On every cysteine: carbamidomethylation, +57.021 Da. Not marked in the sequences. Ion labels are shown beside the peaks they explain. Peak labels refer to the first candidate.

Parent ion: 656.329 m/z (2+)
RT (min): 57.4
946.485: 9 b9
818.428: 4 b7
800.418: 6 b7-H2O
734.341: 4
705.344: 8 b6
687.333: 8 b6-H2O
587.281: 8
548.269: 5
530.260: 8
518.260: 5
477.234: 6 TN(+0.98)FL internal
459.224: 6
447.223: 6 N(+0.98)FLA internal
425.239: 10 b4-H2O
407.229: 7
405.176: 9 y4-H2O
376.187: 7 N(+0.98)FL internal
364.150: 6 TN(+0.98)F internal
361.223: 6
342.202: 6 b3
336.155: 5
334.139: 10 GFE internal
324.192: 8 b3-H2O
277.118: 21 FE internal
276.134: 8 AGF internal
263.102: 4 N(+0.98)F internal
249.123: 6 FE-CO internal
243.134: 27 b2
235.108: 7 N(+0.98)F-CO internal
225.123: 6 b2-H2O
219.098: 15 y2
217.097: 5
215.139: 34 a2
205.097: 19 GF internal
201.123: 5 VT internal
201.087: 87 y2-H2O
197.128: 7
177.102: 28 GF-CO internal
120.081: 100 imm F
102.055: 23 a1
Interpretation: EIVTN(+0.98)FLAGFEA, probability 95%
PTMs: deamidation on N5; Elemental formula: C61H90N12O20; Bonds covered: 6 of 11; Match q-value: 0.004; Protein: ATP synthase F(1) complex subunit alpha, mitochondrial (ATP5F1A, P25705); Protein positions: 542-553; Order not fixed by the main ion series: E1-I2, T4-F6, A8-G9, E11-A12

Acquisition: Organism: Homo sapiens. Conditions of this sample: material: right atrium biopsy; clinical group: mitral valve regurgitation; fraction: 10. The protease used was trypsin. Mass spectrometer: Q Exactive. Fragmentation method: HCD.